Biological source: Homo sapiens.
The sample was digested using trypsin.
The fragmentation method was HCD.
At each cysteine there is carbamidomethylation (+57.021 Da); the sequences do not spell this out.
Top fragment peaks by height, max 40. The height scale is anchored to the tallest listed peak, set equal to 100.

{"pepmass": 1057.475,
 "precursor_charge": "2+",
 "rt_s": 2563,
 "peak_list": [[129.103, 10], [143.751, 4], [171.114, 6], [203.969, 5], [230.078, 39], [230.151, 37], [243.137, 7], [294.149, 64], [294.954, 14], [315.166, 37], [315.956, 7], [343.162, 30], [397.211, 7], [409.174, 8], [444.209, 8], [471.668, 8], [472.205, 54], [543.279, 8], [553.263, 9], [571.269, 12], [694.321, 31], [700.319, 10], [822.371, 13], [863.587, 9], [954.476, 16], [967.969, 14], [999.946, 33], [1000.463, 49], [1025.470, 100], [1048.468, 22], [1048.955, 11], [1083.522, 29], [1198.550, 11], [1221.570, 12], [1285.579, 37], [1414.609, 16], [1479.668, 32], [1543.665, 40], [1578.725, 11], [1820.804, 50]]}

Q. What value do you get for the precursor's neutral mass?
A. It comes to 2112.935 Da, via (m/z − 1.00728) × 2.

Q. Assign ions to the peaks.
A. 294.15 -> y(2) +M[Oxidation]K; 409.17 -> y(3) +D; 694.32 -> y(5) +RE; 954.48 -> y(7) +FI; 1083.52 -> y(8) +E; 1198.55 -> y(9) +D; 1285.58 -> y(10) +S; 1414.61 -> y(11) +E; 1543.67 -> y(12) +E; 999.95 -> y(17) 2+; 230.08 -> b(3) +DGG; 343.16 -> b(4) +I; 472.21 -> b(5) +E; 571.27 -> b(6) +V; 700.32 -> b(7) +E; 1820.80 -> b(16); 129.10 -> y(1)-H2O; 230.15 -> y(2)-CH4SO; 1479.67 -> y(12)-CH4SO; 1578.73 -> y(13)-CH4SO; 553.26 -> b(6)-H2O; 315.17 -> a(4); 444.21 -> a(5); 543.28 -> a(6); 1025.47 -> p-CH4SO 2+; 1048.47 -> p-H2O 2+; 1048.96 -> p-NH3 2+; 171.11 -> int GI; 243.14 -> int IE

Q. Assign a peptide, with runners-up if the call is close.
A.
1. DGGIEVEESDEFIREDM[Oxidation]K: 99%

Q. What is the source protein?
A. Stromal interaction molecule 2 (STIM2, Q9P246), residues 84 to 101.

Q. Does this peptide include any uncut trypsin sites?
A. It contains 1, located after R14.

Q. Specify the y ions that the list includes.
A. y2, y3, y5, y7, y8, y9, y10, y11, y12 and y17.

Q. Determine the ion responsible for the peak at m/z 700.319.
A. The signal at m/z 700.319 corresponds to b(7), namely the first 7 residues (DGGIEVE), charge 1+.